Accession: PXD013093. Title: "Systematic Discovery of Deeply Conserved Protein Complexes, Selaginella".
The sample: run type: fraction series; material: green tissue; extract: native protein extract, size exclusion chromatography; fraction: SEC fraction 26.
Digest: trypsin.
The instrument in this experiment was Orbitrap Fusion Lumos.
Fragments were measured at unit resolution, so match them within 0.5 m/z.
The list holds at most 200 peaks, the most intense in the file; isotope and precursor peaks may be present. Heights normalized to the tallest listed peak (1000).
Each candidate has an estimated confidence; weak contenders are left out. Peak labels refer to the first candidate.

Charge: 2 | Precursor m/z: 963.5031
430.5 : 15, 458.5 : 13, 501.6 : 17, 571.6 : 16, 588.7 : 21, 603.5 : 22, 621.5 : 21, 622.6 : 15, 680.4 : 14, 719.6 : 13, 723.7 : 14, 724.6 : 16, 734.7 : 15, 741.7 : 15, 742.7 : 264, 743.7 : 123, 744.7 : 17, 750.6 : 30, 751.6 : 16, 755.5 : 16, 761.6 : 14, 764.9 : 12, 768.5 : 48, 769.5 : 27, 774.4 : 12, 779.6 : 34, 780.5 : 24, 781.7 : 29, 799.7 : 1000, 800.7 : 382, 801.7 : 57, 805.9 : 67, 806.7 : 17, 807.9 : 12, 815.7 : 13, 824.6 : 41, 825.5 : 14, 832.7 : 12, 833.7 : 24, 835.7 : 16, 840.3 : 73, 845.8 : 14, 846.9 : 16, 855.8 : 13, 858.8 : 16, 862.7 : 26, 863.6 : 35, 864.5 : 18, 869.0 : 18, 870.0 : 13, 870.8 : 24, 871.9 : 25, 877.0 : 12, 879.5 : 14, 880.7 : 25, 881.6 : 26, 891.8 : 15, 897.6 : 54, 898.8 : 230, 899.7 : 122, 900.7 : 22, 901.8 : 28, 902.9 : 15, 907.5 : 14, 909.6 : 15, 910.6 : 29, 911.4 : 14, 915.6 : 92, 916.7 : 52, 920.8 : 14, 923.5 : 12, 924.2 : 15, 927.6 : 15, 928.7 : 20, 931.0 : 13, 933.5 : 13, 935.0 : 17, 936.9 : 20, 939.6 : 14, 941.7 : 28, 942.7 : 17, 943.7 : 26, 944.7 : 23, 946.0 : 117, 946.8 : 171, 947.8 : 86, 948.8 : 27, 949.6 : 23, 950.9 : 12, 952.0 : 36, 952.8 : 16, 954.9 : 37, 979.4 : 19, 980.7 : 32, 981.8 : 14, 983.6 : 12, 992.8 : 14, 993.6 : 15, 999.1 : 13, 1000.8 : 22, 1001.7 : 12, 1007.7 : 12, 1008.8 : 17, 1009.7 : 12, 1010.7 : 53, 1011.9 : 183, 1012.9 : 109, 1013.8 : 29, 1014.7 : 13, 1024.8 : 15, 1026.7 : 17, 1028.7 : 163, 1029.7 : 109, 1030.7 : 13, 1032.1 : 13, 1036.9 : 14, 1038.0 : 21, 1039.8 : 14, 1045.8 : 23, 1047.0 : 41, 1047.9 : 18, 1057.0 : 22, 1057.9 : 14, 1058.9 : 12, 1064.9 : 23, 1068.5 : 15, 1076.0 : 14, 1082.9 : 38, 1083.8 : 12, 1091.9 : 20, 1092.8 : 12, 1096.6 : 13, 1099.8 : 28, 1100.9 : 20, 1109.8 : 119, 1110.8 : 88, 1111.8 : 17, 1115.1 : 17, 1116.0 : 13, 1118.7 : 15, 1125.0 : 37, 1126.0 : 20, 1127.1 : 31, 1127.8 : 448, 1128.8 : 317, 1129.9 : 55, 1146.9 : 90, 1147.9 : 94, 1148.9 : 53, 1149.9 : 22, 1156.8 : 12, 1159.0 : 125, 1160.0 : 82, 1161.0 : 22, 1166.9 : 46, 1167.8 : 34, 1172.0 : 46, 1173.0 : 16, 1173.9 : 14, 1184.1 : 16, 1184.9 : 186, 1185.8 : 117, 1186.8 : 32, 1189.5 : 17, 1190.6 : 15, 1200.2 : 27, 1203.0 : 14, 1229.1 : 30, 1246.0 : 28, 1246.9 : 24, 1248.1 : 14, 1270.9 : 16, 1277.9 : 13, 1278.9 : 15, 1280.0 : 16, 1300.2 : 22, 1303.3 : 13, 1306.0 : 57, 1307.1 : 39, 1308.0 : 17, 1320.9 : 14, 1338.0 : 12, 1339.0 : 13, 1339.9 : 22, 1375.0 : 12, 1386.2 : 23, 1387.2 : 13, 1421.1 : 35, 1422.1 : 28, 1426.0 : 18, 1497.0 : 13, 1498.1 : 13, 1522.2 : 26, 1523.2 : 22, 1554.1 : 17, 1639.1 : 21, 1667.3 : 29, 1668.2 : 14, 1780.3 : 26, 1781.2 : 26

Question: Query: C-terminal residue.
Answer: K, lysine.

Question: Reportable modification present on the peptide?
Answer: The answer is no.

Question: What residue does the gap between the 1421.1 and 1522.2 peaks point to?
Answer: Subtraction gives 101.1, which matches the residue mass of threonine (T) (101.0).

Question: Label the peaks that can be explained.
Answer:
- 742.7: y8
- 799.7: y9 +G
- 898.8: y10 +V
- 1011.9: y11 +L
- 1159.0: y12 +F
- 1306.0: y13 +F
- 1421.1: y14 +D
- 1522.2: y15 +T
- 621.5: b6
- 768.5: b7 +F
- 915.6: b8 +F
- 1028.7: b9 +L
- 1127.8: b10 +V
- 1184.9: b11 +G
- 781.7: y9-18
- 880.7: y10-18
- 603.5: b6-18
- 750.6: b7-18
- 897.6: b8-18
- 1010.7: b9-18
- 1109.8: b10-18
- 1166.9: b11-18
- 1099.8: a10
- 743.7: y8 isotope
- 751.6: b7-18 isotope
- 769.5: b7 isotope
- 800.7: y9 isotope
- 916.7: b8 isotope
- 1012.9: y11 isotope
- 1029.7: b9 isotope
- 1110.8: b10-18 isotope
- 1128.8: b10 isotope
- 1160.0: y12 isotope
- 1167.8: b11-18 isotope
- 1185.8: b11 isotope
- 1307.1: y13 isotope
- 1422.1: y14 isotope
- 1523.2: y15 isotope

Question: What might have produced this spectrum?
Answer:
* AGEFTDFFLVGPGSAGLLK: 0.99

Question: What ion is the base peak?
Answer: The identity of the m/z 799.7 peak is y9: the last 9 residues (GPGSAGLLK), charge 1+.

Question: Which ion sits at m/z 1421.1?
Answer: m/z 1421.1 corresponds to y14, i.e. the last 14 residues (DFFLVGPGSAGLLK), charge 1+.